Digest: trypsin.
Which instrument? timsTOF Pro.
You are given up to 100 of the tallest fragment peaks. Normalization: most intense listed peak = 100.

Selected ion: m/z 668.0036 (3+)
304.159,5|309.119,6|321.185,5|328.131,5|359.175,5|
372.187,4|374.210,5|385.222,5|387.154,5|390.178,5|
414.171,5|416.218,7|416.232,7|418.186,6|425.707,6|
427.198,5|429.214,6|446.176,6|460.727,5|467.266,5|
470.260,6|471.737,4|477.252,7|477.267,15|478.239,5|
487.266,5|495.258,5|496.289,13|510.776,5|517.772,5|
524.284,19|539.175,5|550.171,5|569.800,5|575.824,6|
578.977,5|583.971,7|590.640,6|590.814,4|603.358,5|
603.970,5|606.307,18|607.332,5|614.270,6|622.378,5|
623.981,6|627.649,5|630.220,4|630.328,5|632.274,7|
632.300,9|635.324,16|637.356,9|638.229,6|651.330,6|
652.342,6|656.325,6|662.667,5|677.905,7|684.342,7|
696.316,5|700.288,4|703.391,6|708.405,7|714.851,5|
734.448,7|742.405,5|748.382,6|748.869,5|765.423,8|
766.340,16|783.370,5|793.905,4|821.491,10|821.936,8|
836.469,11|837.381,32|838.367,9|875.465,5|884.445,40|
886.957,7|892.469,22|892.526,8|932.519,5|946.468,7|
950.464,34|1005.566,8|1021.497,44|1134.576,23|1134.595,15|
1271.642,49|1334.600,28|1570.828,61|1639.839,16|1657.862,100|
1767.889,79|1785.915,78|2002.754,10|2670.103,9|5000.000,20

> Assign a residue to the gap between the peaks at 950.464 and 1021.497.
Peak-to-peak difference 71.033; matches alanine (A), residue mass 71.037.

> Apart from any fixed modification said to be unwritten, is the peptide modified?
Yes, it carries carbamidomethylation on C13.

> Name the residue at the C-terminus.
K (lysine).

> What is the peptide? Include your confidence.
DTQSSLVHIALAC[Carbamidomethyl]EGVSSK
Assignment confidence: 99%
Next best: none close

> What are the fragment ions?
416.218 internal QSSL; 425.707 b8-H2O^2; 477.267 y5; 517.772 b10-H2O^2; 606.307 y6; 614.270 b6-H2O; 742.405 y14^2; 766.340 y7; 783.370 b15-NH3^2; 837.381 y8; 884.445 y17-H2O^2; 950.464 y9; 1021.497 y10; 1134.576 y11; 1271.642 y12; 1570.828 y15; 1639.839 y16-H2O; 1657.862 y16; 1767.889 y17-H2O; 1785.915 y17

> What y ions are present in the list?
y5, y6, y7, y8, y9, y10, y11, y12, y14, y15, y16 and y17.

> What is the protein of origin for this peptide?
Ubiquinol cytochrome c reductase (B3G4T7), residues 185 to 203; it is shared, with other genes numbering 4.